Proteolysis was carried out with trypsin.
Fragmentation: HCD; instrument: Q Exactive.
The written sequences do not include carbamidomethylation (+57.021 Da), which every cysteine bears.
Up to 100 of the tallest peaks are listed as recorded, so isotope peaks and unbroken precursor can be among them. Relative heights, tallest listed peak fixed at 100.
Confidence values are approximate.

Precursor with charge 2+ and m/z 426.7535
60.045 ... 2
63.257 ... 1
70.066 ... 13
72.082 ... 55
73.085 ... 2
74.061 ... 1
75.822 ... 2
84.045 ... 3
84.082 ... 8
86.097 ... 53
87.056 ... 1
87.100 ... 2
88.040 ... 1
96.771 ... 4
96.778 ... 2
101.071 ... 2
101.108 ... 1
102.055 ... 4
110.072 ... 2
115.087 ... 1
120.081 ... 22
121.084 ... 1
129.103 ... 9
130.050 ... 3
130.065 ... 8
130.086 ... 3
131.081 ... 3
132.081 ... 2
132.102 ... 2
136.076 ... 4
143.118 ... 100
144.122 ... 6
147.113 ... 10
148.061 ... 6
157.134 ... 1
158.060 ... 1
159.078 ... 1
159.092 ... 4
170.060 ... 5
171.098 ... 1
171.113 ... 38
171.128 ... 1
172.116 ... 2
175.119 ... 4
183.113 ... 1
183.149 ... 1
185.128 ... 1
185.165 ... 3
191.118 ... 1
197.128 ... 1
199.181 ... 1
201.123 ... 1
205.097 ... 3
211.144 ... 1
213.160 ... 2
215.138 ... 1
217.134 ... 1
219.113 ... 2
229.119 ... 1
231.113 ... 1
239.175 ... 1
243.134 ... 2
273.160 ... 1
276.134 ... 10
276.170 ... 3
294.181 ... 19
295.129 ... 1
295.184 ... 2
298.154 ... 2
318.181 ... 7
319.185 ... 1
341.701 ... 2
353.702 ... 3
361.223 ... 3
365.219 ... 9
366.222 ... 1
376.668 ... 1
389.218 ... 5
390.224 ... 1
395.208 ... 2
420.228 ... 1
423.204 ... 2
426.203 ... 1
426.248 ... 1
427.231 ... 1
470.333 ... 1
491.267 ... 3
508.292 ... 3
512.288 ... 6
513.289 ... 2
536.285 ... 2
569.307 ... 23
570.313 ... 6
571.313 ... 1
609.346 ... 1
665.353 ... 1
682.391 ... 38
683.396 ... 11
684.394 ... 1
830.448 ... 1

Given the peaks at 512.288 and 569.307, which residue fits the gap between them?
The gap comes to 57.019. The residue that fits is glycine (G), residue mass 57.021.

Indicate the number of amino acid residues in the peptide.
8 amino acid residues.

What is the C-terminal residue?
K (lysine).

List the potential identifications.
AVLGFAFK, 99%

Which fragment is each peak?
y1: 147.113
y2: 294.181
y3: 365.219
y4: 512.288
y5: 569.307
y6: 682.391
y6^2+: 341.701
b2: 171.113
y1-H2O: 129.103
y1-NH3: 130.086
y2-H2O: 276.170
a2: 143.118
internal VL-CO: 185.165
internal FA-CO: 191.118
internal GF: 205.097
internal VL: 213.160
internal FA: 219.113
internal GFA: 276.134
internal LGF: 318.181
internal LGFA: 389.218
internal GFAF: 423.204
Imm-V: 72.082
Imm-K-NH3: 84.082
Imm-L/I: 86.097
Imm-K: 101.108
Imm-F: 120.081
Imm-V isotope: 73.085
Imm-L/I isotope: 87.100
Imm-F isotope: 121.084
a2 isotope: 144.122
b2 isotope: 172.116
y2 isotope: 295.184
internal LGF isotope: 319.185
y3 isotope: 366.222
internal LGFA isotope: 390.224
y4 isotope: 513.289
y5 isotope: 570.313
y5 2nd isotope: 571.313
y6 isotope: 683.396
y6 2nd isotope: 684.394